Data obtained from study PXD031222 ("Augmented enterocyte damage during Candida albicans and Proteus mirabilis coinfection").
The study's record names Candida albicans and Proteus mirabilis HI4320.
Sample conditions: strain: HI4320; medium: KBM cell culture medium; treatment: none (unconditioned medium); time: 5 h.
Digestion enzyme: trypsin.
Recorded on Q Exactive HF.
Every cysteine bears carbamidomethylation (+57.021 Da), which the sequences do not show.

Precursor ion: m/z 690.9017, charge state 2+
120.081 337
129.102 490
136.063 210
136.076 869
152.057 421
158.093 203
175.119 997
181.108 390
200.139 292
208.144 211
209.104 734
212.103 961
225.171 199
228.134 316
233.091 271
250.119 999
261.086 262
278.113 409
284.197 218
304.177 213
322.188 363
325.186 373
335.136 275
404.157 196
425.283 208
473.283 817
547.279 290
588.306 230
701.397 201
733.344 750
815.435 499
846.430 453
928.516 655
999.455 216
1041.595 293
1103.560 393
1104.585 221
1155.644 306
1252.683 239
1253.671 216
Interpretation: KPNILNIDNIAR
Confidence: very high
Elemental formula: C60H105N19O18
Calculated monoisotopic mass: 1379.7885 Da
Share of listed intensity explained: 33%
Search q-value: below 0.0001
Protein's organism: Proteus mirabilis
Precursor neutral mass: 1379.789 Da
Order not shown by the fragments: N9-A11
Fragment matches:
175.119  y1
473.283  y4
928.516  y8
815.435  y7
325.186  internal PNI
322.188  b3-H2O
1155.644  y10
1041.595  y9
1252.683  y11
588.306  y5
208.144  b2-H2O
158.093  y1-NH3
701.397  y6
Apparently also in the isolation window: NYGSLIGEATAER, charge 2, m/z 690.84; its peaks: b2 278.113, b3 335.136, y5 547.279, y7 733.344, y8 846.430, y11 1103.560